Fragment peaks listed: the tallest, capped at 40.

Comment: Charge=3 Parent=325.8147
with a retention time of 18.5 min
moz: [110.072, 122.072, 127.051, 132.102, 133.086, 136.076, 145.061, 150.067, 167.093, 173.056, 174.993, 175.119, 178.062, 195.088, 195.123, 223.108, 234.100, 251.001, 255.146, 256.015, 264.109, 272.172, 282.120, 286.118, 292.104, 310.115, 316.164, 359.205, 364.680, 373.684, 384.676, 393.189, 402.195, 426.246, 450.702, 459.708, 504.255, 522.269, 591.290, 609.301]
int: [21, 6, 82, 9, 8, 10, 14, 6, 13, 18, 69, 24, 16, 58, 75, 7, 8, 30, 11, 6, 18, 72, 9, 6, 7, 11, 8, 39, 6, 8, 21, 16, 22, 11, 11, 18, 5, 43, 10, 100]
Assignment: GDGHSYSPR (99%)
Molecular formula: C40H58N14O15 | Precursor error: +1.7 ppm | Matched intensity: 60% | Species: Homo sapiens | Measured neutral mass: 974.422 Da | Residues whose order the peaks leave open: none
Assignments: 175.119 y1, 272.172 y2, 359.205 y3, 522.269 y4, 609.301 y5, 373.684 y6(2+), 402.195 y7(2+), 459.708 y8(2+), 173.056 b2, 255.146 y2-NH3, 504.255 y4-H2O, 591.290 y5-H2O, 364.680 y6-H2O(2+), 393.189 y7-H2O(2+), 450.702 y8-H2O(2+), 145.061 a2, 167.093 internal GH-CO, 195.088 internal GH, 264.109 internal GHS-H2O, 282.120 internal GHS, 310.115 internal DGH, 110.072 Imm-H, 136.076 Imm-Y

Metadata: This one is from Homo sapiens. Fragmented by HCD.